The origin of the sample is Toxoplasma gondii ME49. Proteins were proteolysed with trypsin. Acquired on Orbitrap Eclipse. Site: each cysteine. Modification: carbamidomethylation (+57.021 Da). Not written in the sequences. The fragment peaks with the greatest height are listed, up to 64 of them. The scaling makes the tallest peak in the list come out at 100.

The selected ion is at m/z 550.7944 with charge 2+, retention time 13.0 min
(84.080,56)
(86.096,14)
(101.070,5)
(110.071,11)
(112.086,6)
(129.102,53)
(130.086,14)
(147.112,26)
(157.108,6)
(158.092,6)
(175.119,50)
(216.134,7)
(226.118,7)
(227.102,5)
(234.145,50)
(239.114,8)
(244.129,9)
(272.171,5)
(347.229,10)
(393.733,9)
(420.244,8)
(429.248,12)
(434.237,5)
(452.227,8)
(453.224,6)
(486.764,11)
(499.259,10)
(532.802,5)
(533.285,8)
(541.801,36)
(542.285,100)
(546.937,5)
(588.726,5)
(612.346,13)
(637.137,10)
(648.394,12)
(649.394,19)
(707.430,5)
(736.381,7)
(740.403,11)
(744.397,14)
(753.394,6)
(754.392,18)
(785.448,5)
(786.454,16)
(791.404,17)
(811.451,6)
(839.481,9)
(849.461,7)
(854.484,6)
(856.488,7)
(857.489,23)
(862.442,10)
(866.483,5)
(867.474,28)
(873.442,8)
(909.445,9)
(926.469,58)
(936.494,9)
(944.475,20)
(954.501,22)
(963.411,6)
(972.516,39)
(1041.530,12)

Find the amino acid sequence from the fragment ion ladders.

Precursor m/z = 550.7944, charge = 2+, neutral mass = 1099.574 Da.

Reading from the C-terminal end, the y series starts at water plus a proton (19.018):
y1 175.119: +156.101 = R
y 744.397: +569.278 = unidentified residues
y 873.442: +129.045 = E
y 944.475: +71.033 = A
MH+ exceeds the last y ion by 156.11, corresponding to R

b ions in order from the N-terminus, measured from a proton (1.007):
b 499.259: +498.252 = unidentified residues
b 612.346: +113.087 = L/I
b 740.403: +128.057 = Q
b 926.469: +186.066 = a gap consistent with W, or A + D, or E + G
MH+ - H2O - last b ion: 156.10 = R

Given the precursor mass, the b ion at 499.259 and the y ion at 744.397 break bonds that are 142.07 apart: tentatively A + A

Putting the steps together: RAE{142.07}LQ{186.066}R. This is not a full sequence. Leu and Ile weigh the same, so both are written L.

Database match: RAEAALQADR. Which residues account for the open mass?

- AA: calculated 142.074, observed 142.07
- AD: calculated 186.064, observed 186.066
Peptide mass: 1099.573 Da (calculated).

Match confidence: 99%
Peak annotations:
mz,ion
175.119,y1
744.397,y7
873.442,y8
944.475,y9
499.259,b5
612.346,b6
740.403,b7
926.469,b9
157.108,y1-18
158.092,y1-17
909.445,b9-17
542.285,p-17^2
86.096,immonium L/I
101.070,immonium Q
112.086,immonium R-17